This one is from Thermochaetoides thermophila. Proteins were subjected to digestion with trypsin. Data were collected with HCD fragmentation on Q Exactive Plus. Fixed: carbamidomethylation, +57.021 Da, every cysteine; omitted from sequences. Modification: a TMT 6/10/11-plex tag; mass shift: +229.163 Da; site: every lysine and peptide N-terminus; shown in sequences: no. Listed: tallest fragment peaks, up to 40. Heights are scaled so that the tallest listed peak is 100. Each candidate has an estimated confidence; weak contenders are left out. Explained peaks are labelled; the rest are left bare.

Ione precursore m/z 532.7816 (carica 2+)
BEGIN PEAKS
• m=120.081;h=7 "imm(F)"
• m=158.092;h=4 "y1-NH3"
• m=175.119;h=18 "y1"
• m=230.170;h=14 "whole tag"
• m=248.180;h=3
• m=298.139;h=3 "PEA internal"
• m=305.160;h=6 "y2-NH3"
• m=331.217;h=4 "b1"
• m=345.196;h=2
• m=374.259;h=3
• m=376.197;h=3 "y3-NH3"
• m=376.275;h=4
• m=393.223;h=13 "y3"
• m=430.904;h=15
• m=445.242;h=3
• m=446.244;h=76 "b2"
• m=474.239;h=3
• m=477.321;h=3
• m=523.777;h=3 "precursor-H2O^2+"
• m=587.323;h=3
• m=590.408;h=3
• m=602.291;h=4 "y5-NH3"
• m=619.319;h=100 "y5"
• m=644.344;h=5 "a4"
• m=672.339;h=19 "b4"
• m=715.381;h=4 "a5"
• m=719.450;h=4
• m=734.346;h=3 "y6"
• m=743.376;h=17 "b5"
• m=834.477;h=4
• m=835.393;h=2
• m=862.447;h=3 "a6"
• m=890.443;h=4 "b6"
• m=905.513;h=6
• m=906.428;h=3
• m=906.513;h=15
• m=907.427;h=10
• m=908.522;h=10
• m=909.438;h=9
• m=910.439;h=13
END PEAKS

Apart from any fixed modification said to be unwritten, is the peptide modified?
Nope.

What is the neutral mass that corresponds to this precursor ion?
Computed: 1063.549 Da. Method: (m/z − 1.00728) × 2.

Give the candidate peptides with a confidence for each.
TDPEAFR
Match confidence: confident
Next best: none

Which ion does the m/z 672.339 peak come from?
m/z: 672.339 | Ion: b4 | Description: the first 4 residues (TDPE), charge 1+

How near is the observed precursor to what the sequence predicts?
Since the calculated m/z is 532.7823, the error works out to -1.4 ppm.

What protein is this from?
UV excision repair protein RAD23 (CTHT_0025730, G0S673, Chaetomium thermophilum), residues 131 to 137.